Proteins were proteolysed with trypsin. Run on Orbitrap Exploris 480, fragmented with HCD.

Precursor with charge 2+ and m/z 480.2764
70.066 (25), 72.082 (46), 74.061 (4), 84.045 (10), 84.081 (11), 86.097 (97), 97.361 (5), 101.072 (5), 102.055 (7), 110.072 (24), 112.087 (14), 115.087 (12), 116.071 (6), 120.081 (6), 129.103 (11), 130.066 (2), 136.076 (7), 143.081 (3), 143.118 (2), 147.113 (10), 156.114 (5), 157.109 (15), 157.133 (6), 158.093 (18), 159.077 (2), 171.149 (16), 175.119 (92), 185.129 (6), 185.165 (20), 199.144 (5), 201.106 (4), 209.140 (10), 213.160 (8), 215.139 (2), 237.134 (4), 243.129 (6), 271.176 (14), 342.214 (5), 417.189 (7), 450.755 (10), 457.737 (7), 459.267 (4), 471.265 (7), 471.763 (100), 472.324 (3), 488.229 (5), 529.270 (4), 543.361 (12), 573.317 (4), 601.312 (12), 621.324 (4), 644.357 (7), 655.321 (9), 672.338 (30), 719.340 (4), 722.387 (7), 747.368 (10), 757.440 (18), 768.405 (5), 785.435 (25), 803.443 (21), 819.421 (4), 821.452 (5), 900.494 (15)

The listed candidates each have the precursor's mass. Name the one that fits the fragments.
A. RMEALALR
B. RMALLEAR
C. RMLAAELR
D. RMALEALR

Answer: A
Matched b and y fragment ions: 8 for A, 3 for B, 4 for C and 5 for D.

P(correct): 99%
Fragment matches: y1 (175.119); y4 (472.324); y5 (543.361); y7 (803.443); b3 (417.189); b4 (488.229); b5 (601.312); b7 (785.435); y1-H2O (157.109); y1-NH3 (158.093); y2-NH3 (271.176); y3-NH3 (342.214); b6-NH3 (655.321); b7-NH3 (768.405); a5 (573.317); a7 (757.440); precursor-NH3^2 (471.763); internal-AL-CO (157.133); internal-AL (185.129); imm. E-H2O (84.045); imm. L/I (86.097); imm. E (102.055); imm. R-NH3 (112.087)